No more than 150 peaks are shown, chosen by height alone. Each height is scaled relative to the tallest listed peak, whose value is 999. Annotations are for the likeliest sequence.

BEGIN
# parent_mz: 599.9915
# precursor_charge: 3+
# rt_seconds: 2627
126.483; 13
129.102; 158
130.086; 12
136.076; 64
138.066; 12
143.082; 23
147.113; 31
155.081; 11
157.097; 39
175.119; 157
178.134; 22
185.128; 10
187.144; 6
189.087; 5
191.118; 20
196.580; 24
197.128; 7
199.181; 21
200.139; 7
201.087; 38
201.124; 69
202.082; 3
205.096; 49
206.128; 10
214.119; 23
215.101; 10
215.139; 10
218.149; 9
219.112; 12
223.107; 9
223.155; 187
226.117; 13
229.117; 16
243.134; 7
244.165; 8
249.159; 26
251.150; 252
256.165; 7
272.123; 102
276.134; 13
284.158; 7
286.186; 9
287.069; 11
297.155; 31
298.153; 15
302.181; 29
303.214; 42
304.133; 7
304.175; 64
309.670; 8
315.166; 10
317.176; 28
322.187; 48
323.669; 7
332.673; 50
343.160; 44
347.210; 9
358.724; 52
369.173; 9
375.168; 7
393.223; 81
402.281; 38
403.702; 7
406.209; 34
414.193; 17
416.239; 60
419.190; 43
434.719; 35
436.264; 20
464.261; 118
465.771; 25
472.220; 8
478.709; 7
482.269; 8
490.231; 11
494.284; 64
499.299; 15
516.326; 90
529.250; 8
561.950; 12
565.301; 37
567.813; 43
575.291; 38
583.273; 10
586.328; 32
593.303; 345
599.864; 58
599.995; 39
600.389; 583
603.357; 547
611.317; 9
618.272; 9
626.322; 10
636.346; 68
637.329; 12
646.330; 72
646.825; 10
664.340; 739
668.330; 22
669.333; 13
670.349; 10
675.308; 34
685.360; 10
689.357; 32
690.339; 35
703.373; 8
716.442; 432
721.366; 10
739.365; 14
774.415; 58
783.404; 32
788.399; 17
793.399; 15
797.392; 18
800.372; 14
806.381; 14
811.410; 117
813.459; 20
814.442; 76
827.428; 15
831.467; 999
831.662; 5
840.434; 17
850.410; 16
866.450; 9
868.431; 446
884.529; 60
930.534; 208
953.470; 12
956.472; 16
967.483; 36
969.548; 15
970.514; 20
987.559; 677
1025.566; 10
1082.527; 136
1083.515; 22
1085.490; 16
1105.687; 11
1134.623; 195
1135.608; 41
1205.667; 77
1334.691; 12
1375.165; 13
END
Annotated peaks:
y1: 175.119
y2: 303.214
y3: 402.281
y4: 516.326
y5: 603.357
y5^2: 302.181
y6: 716.442
y6^2: 358.724
y7: 831.467
y7^2: 416.239
y8: 930.534
y8^2: 465.771
y9: 987.559
y9^2: 494.284
y10: 1134.623
y10^2: 567.813
y11: 1205.667
y12: 1334.691
y13^2: 703.373
y15^2: 774.415
b2: 251.150
b3: 322.187
b4: 393.223
b5: 464.261
b6: 593.303
b6^2: 297.155
b7: 664.340
b7^2: 332.673
b8: 811.410
b8^2: 406.209
b9: 868.431
b9^2: 434.719
b11: 1082.527
y2-NH3: 286.186
y4-NH3: 499.299
y5-NH3: 586.328
y7-H2O: 813.459
y7-NH3: 814.442
y9-H2O: 969.548
b3-H2O: 304.175
b6-H2O: 575.291
b7-H2O: 646.330
b7-H2O^2: 323.669
b8-H2O: 793.399
b14-NH3^2: 690.339
a2: 223.155
a5: 436.264
a7: 636.346
a9: 840.434
parent^3: 599.995
GV-CO internal: 129.102
AA internal: 143.082
GV internal: 157.097
LA internal: 185.128
AF-CO internal: 191.118
AE internal: 201.087
IS internal: 201.124
SN internal: 202.082
FG internal: 205.096
NV internal: 214.119
VD internal: 215.101
AF internal: 219.112
DI internal: 229.117
LAA internal: 256.165
AAE internal: 272.123
AFG internal: 276.134
ISN internal: 315.166
AAAE internal: 343.160
AEAF internal: 419.190
Rank 1: HLAAAEAFGVDISNVKR [high]
PTMs: none
Chemical formula: C79H128N24O24
Mass error: -0.4 ppm
Share of listed intensity explained: 81%
Cleavages seen: 15 of 16
Source protein: hydroxyacid-oxoacid transhydrogenase (SMACR_00662, A0A8S8ZY61)
Residues: 467-483
Neutral mass: 1796.953 Da
Residues the ladder does not order: H1-L2

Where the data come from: Species: Sordaria macrospora. Sample conditions: strain: R19027 (wild type); genotype: wild type; genome: PRJNA391581; material: mycelium; time: 7 days; medium: BMM liquid medium; method: trypsin digestion, pH 8. Protease for the digest: trypsin.